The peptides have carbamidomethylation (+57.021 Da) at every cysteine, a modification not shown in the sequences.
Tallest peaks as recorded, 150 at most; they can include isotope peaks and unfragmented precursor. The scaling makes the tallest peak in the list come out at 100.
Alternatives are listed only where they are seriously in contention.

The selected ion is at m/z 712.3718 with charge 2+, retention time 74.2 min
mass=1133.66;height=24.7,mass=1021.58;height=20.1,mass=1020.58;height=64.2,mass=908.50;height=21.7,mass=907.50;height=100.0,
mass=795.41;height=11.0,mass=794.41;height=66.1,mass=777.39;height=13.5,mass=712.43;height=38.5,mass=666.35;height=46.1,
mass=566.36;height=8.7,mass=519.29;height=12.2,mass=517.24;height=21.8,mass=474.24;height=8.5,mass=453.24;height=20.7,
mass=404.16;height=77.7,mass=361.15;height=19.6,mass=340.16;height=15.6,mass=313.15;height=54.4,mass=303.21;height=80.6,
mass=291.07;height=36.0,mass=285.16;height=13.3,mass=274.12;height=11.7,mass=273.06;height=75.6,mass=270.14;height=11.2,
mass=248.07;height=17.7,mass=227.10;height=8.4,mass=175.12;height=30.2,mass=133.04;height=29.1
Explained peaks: 133.04 = immonium C(cam), 175.12 = y1, 273.06 = b2-H2O, 274.12 = internal-CL, 291.07 = b2, 303.21 = y2, 404.16 = b3, 517.24 = b4, 519.29 = y4, 666.35 = y5, 777.39 = y6-NH3, 794.41 = y6, 795.41 = y6 13C, 907.50 = y7, 908.50 = y7 13C, 1020.58 = y8, 1021.58 = y8 13C, 1133.66 = y9
Possible sequences:
1) (+43.01)-SCLLLQFTDKR: very high, 99%
PTMs: carbamylation on the N-terminus
Theoretical neutral mass: 1422.7289 Da
Precursor error: +0.1 ppm
Matched intensity: 77%
Backbone bonds with an ion: 8 of 10
Order not fixed by the main ion series: S1-C2, T8-D9

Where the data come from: organism=Homo sapiens. Sample details: clinical group: histologically normal; time: adult; material: spinal cord; extract: basic reversed-phase peptide fractionation; method: basic reversed-phase fractionation, LTQ Orbitrap Elite; fraction: 24. Peptides were generated by digestion with trypsin. Spectra were acquired by HCD fragmentation.